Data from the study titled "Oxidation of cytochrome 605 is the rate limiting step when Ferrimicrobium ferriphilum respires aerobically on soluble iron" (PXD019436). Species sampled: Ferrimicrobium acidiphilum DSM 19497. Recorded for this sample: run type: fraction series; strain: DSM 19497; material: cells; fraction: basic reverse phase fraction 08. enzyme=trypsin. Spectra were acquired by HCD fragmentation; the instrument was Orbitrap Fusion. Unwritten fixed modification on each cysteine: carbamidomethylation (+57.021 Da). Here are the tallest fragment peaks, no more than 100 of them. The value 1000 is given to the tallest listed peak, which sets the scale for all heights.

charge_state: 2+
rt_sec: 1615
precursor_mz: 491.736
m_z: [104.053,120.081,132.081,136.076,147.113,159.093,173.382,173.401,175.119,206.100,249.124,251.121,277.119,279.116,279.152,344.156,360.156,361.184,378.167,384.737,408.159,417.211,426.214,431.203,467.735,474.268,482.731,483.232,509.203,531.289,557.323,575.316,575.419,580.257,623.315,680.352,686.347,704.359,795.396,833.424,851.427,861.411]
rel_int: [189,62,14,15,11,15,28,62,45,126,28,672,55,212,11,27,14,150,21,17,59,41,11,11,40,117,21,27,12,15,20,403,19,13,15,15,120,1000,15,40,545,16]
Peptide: MFETLGER
Match confidence: confident, 99%
Modified residues: none | Monoisotopic mass: 981.4590 Da | Explained intensity: 88% | Backbone bonds with an ion: 6 of 7 | Organism: Ferrimicrobium acidiphilum | Measured neutral mass: 981.457 Da | Stretches of unproven order: G6-E7
Assignments:
104.053 → Imm-M
120.081 → Imm-F
175.119 → y(1)
249.124 → internal FE-CO
251.121 → a(2)
277.119 → internal FE
279.116 → b(2)
344.156 → y(3)-NH3
360.156 → internal FET-H2O
361.184 → y(3)
378.167 → internal FET
408.159 → b(3)
417.211 → y(7)-H2O^2+
426.214 → y(7)^2+
474.268 → y(4)
482.731 → prec-H2O^2+
509.203 → b(4)
575.316 → y(5)
686.347 → y(6)-H2O
704.359 → y(6)
833.424 → y(7)-H2O
851.427 → y(7)